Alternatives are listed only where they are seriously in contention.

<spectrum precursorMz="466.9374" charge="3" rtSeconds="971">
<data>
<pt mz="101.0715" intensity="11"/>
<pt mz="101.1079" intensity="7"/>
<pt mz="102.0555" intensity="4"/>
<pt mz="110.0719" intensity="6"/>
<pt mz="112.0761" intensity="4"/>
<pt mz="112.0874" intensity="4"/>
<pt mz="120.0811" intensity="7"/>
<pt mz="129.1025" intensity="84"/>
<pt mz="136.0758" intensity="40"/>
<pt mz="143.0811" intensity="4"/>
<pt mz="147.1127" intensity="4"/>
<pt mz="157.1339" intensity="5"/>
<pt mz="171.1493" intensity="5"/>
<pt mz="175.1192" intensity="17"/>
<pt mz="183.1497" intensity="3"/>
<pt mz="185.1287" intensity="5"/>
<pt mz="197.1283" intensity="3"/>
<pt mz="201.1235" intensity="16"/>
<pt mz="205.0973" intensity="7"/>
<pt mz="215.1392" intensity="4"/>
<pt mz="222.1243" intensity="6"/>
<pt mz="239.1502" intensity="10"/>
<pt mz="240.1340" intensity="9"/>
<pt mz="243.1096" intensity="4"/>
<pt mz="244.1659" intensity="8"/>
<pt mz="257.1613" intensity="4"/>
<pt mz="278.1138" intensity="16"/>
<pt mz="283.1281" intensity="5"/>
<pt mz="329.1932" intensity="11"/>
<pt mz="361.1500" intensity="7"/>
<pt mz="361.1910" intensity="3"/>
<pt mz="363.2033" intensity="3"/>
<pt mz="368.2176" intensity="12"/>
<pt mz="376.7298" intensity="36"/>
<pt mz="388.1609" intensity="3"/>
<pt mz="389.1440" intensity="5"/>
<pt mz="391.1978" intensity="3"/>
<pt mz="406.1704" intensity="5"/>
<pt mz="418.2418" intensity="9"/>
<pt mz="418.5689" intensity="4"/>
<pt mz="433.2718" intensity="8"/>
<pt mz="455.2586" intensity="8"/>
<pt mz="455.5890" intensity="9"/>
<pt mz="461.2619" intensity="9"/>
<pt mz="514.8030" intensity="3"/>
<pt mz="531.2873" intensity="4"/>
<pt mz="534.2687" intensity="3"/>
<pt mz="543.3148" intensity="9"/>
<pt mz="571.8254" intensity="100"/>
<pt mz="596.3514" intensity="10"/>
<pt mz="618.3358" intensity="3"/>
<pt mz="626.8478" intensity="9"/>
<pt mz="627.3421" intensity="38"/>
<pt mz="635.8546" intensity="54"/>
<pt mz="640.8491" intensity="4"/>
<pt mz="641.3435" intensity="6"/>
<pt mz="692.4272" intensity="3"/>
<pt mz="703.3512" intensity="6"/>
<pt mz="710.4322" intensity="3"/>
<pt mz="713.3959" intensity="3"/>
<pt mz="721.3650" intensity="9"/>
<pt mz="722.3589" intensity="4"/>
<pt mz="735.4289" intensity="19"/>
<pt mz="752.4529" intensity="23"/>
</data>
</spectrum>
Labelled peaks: 101.07 -> imm(Q) | 101.11 -> a1 | 112.09 -> imm(R-NH3) | 120.08 -> b2-H2O++ | 136.08 -> imm(Y) | 175.12 -> y1 | 239.15 -> b2-H2O | 240.13 -> b2-NH3 | 243.11 -> int(QGG) | 257.16 -> b2 | 278.11 -> int(GGY) | 329.19 -> y3 | 368.22 -> y7-NH3++ | 376.73 -> y7++ | 391.20 -> int(GGYI) | 406.17 -> int(QGGY) | 433.27 -> y8++ | 461.26 -> precursor-NH3+++ | 514.80 -> y9++ | 534.27 -> b5 | 543.31 -> y10++ | 571.83 -> y11++ | 627.34 -> y12-NH3++ | 635.85 -> y12++ | 735.43 -> y7-NH3 | 752.45 -> y7
Call: KQGGYIPGIRPGR
Confidence: confident
Other possibilities: none
PTMs: none
Molecular formula: C62H103N21O16
Precursor error: +0.9 ppm
Backbone bonds with an ion: 8 of 12
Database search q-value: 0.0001
Source protein: Protein translocase subunit SecY (secY, Q1D755)
Protein's organism: Myxococcus xanthus
Observed mass: 1397.790 Da
Order not shown by the fragments: P7-R10, P11-G12

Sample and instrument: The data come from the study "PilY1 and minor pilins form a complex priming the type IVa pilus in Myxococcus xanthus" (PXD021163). Organism of origin: Myxococcus xanthus DK 1622. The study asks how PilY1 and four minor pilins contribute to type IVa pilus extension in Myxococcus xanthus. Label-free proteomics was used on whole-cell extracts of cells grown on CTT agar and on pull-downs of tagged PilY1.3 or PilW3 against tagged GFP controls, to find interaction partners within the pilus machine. The protease here was trypsin. The measurements were made on Q Exactive.